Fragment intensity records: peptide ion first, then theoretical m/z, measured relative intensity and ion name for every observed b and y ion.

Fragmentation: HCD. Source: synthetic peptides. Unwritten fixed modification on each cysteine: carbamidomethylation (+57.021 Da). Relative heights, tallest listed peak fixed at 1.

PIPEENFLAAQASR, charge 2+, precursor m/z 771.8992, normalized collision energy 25
(211.144, 0.06) b2
(333.188, 0.01) y3
(461.247, 0.02) y4
(532.284, 0.04) y5
(603.321, 0.06) y6
(666.831, 1.00) y12^2
(716.405, 0.05) y7
(723.373, 0.03) y13^2
(863.473, 0.02) y8
(977.516, 0.04) y9
(1106.559, 0.05) y10
(1235.601, 0.02) y11
(1332.654, 0.22) y12

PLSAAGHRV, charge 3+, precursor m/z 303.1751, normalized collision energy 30
(118.086, 0.03) y1
(206.127, 0.40) y3^2
(211.144, 0.16) b2
(234.638, 0.28) y4^2
(270.156, 0.46) y5^2
(274.187, 0.22) y2
(298.176, 0.17) b3
(305.675, 0.19) y6^2
(349.191, 0.17) y7^2
(411.246, 0.28) y3
(468.268, 1.00) y4
(539.305, 0.99) y5
(610.342, 0.54) y6
(697.374, 0.76) y7

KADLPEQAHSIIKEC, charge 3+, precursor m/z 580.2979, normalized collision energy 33
(179.048, 1.00) y1
(200.139, 0.08) b2
(308.091, 0.12) y2
(315.166, 0.11) b3
(327.676, 0.01) b6^2
(391.706, 0.01) b7^2
(428.250, 0.11) b4
(436.186, 0.26) y3
(443.726, 0.13) y7^2
(479.245, 0.02) y8^2
(495.754, 0.08) b9^2
(539.270, 0.12) b10^2
(543.274, 0.03) y9^2
(549.270, 0.12) y4
(595.812, 0.04) b11^2
(607.795, 0.02) y10^2
(652.354, 0.03) b12^2
(654.346, 0.04) b6
(656.322, 0.38) y11^2
(662.354, 0.05) y5
(712.864, 0.08) y12^2
(749.386, 0.12) y6
(770.377, 0.07) y13^2
(780.923, 0.02) b14^2
(782.404, 0.03) b7
(805.896, 0.08) y14^2
(853.441, 0.07) b8
(886.445, 0.05) y7
(957.482, 0.02) y8

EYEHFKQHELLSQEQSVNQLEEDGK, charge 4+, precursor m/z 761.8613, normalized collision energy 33
(147.113, 0.17) y1
(204.134, 0.60) y2
(293.113, 0.09) b2
(319.161, 0.32) y3
(448.204, 0.40) y4
(559.215, 0.38) b4
(577.246, 0.85) y5
(614.773, 0.15) b9^2
(671.315, 0.28) b10^2
(671.982, 0.11) b16^3
(690.330, 0.77) y6
(727.857, 0.55) b11^2
(771.373, 0.34) b12^2
(780.387, 0.09) y20^3
(818.389, 0.36) y7
(829.410, 0.11) y21^3
(834.378, 0.11) b6
(835.402, 0.53) b13^2
(899.923, 0.49) b14^2
(932.432, 1.00) y8
(963.953, 0.15) b15^2
(1007.469, 0.13) b16^2
(1031.500, 0.26) y9
(1118.532, 0.28) y10
(1454.706, 0.11) b11
(1541.738, 0.09) b12

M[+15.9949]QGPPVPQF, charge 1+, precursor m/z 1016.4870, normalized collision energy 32
(276.101, 0.32) b2
(294.145, 0.07) y2
(333.123, 0.31) b3
(391.198, 1.00) y3
(430.175, 0.05) b4
(490.266, 0.02) y4
(527.228, 0.08) b5
(587.319, 0.04) y5
(626.297, 0.47) b6
(684.372, 0.69) y6
(741.393, 0.05) y7

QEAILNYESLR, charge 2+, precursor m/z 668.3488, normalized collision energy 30
(175.119, 0.08) y1
(258.108, 0.21) b2
(288.203, 0.02) y2
(329.146, 0.27) b3
(375.235, 0.12) y3
(442.230, 0.07) b4
(504.280, 0.11) y8^2
(667.341, 0.29) y5
(781.384, 0.74) y6
(832.420, 0.12) b7
(894.468, 1.00) y7
(1007.552, 0.25) y8
(1078.589, 0.48) y9
(1207.632, 0.05) y10

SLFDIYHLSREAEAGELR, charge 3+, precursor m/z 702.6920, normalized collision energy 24
(201.123, 0.42) b2
(288.203, 0.25) y2
(463.219, 0.17) b4
(545.304, 0.08) y5
(559.283, 0.17) y10^2
(615.826, 0.17) y11^2
(616.825, 0.08) b10^2
(674.347, 0.17) y6
(681.346, 0.17) b11^2
(684.355, 0.50) y12^2
(716.865, 0.17) b12^2
(765.887, 0.75) y13^2
(781.386, 0.08) b13^2
(822.429, 0.33) y14^2
(879.942, 0.58) y15^2
(909.936, 0.17) b16^2
(953.476, 1.00) y16^2

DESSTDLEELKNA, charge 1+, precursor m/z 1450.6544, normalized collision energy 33
(204.098, 0.13) y2
(245.077, 0.44) b2
(332.109, 0.37) b3
(332.193, 1.00) y3
(419.141, 0.15) b4
(445.277, 0.50) y4
(520.189, 0.21) b5
(574.320, 0.44) y5
(635.216, 1.00) b6
(703.362, 0.24) y6
(748.300, 0.70) b7
(816.446, 0.29) y7
(877.342, 0.69) b8
(931.473, 0.07) y8
(1006.385, 0.64) b9
(1032.521, 0.05) y9
(1119.469, 0.20) b10
(1206.585, 0.06) y11
(1247.564, 0.04) b11
(1335.627, 0.08) y12
(1361.607, 0.27) b12

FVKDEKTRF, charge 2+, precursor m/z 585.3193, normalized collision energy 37
(166.086, 0.04) y1
(247.144, 0.07) b2
(322.187, 0.05) y2
(423.235, 0.08) y3
(462.251, 0.45) y7^2
(490.266, 0.03) b4
(511.785, 0.20) y8^2
(551.330, 0.19) y4
(680.373, 0.55) y5
(795.400, 1.00) y6
(923.495, 0.91) y7
(1022.563, 0.11) y8

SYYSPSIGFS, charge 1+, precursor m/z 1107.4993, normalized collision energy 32
(251.103, 0.66) b2
(253.118, 0.13) y2
(414.166, 0.34) b3
(423.224, 0.13) y4
(501.198, 0.28) b4
(598.251, 0.05) b5
(607.309, 1.00) y6
(685.283, 0.05) b6
(694.341, 0.17) y7
(798.367, 0.05) b7

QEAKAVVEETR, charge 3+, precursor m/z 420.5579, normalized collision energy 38
(175.119, 0.41) y1
(258.108, 0.02) b2
(276.167, 1.00) y2
(329.146, 0.03) b3
(405.209, 0.45) y3
(457.241, 0.01) b4
(466.264, 0.04) y8^2
(528.278, 0.01) b5
(534.252, 0.98) y4
(627.346, 0.02) b6
(633.320, 0.62) y5
(732.389, 0.14) y6
(803.426, 0.22) y7